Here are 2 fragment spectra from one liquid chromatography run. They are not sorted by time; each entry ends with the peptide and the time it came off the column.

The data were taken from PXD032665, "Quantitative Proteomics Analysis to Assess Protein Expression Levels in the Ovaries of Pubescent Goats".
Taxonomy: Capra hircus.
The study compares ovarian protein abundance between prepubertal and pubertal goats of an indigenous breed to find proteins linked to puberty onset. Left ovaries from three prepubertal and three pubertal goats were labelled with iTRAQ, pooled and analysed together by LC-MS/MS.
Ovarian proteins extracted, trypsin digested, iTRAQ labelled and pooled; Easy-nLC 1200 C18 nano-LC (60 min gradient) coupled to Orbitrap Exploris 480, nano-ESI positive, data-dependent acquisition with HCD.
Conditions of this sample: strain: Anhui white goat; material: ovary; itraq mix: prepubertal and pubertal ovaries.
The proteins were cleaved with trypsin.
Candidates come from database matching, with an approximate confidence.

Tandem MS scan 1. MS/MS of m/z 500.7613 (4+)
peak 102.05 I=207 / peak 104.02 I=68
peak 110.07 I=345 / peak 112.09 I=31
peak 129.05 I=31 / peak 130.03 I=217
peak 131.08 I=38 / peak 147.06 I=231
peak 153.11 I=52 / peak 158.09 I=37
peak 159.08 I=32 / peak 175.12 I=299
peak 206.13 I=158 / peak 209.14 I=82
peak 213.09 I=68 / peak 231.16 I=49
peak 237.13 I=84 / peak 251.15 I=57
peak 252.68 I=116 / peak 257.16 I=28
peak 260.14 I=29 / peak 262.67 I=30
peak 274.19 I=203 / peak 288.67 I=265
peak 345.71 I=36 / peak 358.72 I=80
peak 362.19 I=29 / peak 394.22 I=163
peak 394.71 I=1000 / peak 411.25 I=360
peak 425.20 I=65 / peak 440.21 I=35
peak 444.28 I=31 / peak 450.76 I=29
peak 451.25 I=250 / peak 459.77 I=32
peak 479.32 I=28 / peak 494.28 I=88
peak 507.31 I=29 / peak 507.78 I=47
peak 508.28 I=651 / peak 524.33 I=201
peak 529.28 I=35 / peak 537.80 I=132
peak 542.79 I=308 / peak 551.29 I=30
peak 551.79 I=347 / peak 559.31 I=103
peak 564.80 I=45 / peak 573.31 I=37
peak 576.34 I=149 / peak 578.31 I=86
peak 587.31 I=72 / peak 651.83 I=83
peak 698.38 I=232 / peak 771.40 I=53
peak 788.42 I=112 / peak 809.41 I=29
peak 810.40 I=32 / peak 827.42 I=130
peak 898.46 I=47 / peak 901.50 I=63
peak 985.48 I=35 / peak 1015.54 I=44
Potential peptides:
  (itraq8)-RDPDLNSAEC(pam)LHVR, 0.90
Marked peaks: 175.12 -> y1, 274.19 -> y2, 411.25 -> y3, 206.13 -> y3²⁺, 524.33 -> y4, 262.67 -> y4²⁺, 698.38 -> y5, 827.42 -> y6, 898.46 -> y7, 985.48 -> y8, 231.16 -> b1²⁺, 576.34 -> b2, 288.67 -> b2²⁺, 788.42 -> b4, 394.71 -> b4²⁺, 901.50 -> b5, 451.25 -> b5²⁺, 1015.54 -> b6, 508.28 -> b6²⁺, 551.79 -> b7²⁺, 587.31 -> b8²⁺, 651.83 -> b9²⁺, 158.09 -> y1-NH3, 257.16 -> y2-NH3, 394.22 -> y3-NH3, 507.31 -> y4-NH3, 809.41 -> y6-H2O, 810.40 -> y6-NH3, 559.31 -> b2-NH3, 771.40 -> b4-NH3, 542.79 -> b7-H2O²⁺, 578.31 -> b8-H2O²⁺, 131.08 -> int(SA-CO), 159.08 -> int(SA), 209.14 -> int(HV-CO), 213.09 -> int(DP), 237.13 -> int(HV), 251.15 -> int(LH), 425.20 -> int(C(pam)LH), 440.21 -> int(PDLN), 102.05 -> imm. E, 110.07 -> imm. H, 112.09 -> imm. R-NH3
RT: 29.0 min

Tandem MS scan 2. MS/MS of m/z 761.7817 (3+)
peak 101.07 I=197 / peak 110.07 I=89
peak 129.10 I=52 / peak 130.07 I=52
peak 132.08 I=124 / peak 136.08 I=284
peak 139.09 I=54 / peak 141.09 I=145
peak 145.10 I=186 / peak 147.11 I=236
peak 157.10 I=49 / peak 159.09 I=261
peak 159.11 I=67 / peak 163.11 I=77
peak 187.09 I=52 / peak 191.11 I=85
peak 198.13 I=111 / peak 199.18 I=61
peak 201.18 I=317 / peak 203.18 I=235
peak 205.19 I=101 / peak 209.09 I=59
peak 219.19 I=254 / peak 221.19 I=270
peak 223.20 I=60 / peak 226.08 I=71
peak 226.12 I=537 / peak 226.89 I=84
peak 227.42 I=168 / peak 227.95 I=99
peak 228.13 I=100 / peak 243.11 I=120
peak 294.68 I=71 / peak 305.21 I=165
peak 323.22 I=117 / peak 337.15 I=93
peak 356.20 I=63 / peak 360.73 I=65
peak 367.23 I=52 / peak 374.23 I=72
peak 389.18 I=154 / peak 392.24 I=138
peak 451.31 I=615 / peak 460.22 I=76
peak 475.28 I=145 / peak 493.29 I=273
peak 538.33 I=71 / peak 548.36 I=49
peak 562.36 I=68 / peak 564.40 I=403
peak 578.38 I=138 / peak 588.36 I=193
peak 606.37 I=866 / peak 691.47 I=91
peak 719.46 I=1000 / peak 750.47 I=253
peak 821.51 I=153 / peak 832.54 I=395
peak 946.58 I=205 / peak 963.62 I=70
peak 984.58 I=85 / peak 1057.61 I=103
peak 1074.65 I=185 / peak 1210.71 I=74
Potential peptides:
  (itraq8)-STLLINQPQYAWLK(itraq8), 0.99
Marked peaks: 451.31 -> y1, 564.40 -> y2, 750.47 -> y3, 821.51 -> y4, 984.58 -> y5, 392.24 -> b1, 493.29 -> b2, 606.37 -> b3, 719.46 -> b4, 832.54 -> b5, 946.58 -> b6, 1074.65 -> b7, 367.23 -> y3-NH3²⁺, 475.28 -> b2-H2O, 588.36 -> b3-H2O, 1057.61 -> b7-NH3, 578.38 -> a3, 691.47 -> a4, 226.12 -> int(QP), 228.13 -> int(IN), 243.11 -> int(NQ), 389.18 -> int(PQY), 101.07 -> imm. Q, 136.08 -> imm. Y, 159.09 -> imm. W, 305.21 -> whole tag
RT: 52.8 min